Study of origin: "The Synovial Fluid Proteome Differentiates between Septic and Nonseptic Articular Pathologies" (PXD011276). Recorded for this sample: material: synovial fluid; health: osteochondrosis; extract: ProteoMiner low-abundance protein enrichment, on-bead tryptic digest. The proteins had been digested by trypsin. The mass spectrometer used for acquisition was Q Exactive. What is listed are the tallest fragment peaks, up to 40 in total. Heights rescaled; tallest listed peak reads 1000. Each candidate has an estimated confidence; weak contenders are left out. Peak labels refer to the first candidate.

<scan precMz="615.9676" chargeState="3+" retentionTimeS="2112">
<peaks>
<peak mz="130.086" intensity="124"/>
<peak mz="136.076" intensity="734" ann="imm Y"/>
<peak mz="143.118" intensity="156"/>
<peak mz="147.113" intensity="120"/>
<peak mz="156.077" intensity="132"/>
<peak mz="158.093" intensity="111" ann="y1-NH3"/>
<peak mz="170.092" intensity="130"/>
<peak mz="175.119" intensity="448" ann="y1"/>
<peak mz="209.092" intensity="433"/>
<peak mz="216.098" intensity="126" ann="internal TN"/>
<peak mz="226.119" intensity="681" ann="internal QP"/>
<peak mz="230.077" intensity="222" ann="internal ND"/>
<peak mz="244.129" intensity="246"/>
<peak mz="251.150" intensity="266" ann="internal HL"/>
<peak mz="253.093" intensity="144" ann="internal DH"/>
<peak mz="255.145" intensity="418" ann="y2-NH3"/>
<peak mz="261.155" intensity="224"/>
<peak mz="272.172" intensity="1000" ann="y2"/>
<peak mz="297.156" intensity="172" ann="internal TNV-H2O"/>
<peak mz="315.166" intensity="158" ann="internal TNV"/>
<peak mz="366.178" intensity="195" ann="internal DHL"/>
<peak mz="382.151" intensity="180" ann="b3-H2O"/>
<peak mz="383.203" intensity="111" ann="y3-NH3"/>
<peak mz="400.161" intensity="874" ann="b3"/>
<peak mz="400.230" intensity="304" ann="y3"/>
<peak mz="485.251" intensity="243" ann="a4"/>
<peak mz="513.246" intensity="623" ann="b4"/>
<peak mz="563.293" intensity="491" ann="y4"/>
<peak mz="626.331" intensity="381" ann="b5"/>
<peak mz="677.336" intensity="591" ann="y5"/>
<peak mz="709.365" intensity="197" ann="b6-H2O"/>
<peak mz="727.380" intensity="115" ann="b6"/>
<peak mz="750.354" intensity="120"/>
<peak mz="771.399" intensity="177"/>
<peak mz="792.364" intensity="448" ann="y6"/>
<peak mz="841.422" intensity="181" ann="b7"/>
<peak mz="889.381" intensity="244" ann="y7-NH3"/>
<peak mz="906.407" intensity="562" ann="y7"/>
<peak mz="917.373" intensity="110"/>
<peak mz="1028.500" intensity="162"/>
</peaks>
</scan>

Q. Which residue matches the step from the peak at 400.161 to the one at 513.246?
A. Gap 113.085: leucine or isoleucine (L/I), residue mass 113.084.

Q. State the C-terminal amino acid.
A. Arginine (R).

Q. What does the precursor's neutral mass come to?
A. By the relation M = (m/z − 1.00728) × 3, M is 1844.881 Da.

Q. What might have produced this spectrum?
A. FDHLITNVNDNYQPR, probability 0.99

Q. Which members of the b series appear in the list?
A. b3, b4, b5, b6 and b7.

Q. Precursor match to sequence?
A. The calculated m/z comes out at 615.9675, for an error of +0.2 ppm.

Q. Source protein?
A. Adiponectin A (C1QB, F7BUV8), residues 141 to 155.

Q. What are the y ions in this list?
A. y1, y2, y3, y4, y5, y6 and y7.